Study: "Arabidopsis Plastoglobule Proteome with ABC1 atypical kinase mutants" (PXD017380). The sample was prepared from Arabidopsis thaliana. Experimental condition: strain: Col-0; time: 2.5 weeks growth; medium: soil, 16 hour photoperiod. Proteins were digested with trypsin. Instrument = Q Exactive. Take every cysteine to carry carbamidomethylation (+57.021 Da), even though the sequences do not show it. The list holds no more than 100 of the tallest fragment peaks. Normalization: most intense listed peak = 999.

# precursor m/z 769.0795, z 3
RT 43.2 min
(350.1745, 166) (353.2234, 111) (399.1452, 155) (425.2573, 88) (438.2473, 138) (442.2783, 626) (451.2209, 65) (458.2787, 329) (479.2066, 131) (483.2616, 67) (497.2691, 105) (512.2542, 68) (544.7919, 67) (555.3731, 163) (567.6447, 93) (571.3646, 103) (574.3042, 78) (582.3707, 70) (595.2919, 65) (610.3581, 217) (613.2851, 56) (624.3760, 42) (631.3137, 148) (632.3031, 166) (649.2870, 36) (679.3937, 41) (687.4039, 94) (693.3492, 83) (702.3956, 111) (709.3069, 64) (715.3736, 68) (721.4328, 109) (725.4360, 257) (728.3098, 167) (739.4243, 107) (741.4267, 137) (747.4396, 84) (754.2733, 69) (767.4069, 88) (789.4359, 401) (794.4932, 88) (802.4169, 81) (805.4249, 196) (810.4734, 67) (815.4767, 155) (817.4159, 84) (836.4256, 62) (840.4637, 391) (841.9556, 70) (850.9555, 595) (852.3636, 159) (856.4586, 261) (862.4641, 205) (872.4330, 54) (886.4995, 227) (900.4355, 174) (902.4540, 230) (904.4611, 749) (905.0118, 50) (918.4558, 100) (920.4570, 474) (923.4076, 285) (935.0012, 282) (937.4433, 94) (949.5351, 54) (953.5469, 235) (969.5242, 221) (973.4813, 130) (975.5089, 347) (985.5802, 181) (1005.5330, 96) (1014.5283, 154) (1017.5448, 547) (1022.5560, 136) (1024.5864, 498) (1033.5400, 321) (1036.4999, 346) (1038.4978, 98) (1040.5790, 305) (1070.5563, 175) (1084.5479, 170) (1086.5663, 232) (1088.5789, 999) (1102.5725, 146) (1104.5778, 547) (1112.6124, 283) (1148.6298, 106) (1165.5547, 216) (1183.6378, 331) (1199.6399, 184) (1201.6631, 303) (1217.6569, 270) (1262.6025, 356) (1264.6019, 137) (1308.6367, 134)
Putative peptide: no peptide assigned